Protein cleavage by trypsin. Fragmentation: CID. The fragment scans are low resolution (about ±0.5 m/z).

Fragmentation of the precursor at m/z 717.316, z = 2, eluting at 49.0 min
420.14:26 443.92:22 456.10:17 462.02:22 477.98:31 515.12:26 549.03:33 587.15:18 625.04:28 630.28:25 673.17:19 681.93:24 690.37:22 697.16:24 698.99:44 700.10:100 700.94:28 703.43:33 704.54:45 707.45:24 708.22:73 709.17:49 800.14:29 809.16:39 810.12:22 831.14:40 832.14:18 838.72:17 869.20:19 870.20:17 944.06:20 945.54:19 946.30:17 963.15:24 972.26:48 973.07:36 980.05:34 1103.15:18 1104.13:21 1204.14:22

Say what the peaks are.
477.98 -> y4; 549.03 -> y5; 809.16 -> y7; 972.26 -> y8; 462.02 -> b4; 625.04 -> b5; 443.92 -> b4-H2O; 708.22 -> p-H2O(2+); 810.12 -> y7 M+1; 973.07 -> y8 M+1

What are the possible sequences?
NDTMYFIADSEK
Confidence: very strong, 99%

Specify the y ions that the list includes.
y4, y5, y7 and y8.

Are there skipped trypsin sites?
No missed sites.

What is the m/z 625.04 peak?
At m/z 625.04 the ion is b5, which denotes the first 5 residues (NDTMY), charge 1+.